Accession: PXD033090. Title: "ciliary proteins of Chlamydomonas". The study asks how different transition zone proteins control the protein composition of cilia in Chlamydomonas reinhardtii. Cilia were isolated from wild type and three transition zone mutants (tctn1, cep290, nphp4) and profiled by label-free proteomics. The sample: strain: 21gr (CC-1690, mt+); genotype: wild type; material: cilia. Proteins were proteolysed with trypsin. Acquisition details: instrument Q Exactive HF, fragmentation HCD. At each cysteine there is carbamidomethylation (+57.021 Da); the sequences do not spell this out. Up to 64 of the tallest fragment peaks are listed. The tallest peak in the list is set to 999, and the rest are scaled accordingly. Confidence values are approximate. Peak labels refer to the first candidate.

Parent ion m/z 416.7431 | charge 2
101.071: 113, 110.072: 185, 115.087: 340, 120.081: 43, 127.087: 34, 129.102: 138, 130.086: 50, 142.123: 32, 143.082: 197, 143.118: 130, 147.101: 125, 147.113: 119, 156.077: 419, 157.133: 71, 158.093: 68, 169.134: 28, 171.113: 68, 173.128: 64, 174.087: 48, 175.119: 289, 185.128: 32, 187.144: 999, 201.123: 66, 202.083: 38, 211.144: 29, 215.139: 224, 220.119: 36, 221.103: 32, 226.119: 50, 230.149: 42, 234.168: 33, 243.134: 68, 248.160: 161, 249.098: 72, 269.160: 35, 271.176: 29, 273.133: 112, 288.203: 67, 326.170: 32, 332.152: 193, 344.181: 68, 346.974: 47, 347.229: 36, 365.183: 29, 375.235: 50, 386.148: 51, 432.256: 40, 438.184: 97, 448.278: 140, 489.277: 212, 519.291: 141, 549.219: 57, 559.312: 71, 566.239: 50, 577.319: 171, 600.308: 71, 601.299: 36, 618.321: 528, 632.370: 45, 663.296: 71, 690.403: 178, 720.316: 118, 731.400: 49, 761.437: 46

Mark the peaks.
147.113 y1 +K, 248.160 y2 +T, 347.229 y3 +V, 448.278 y4 +T, 577.319 y5 +E, 690.403 y6 +L, 761.437 y7 +A, 143.082 b2 +AA, 129.102 y1-H2O, 130.086 y1-NH3, 230.149 y2-H2O, 559.312 y5-H2O, 115.087 a2, 326.170 int LET-H2O, 344.181 int LET

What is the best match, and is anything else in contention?
AALETVTK, 99%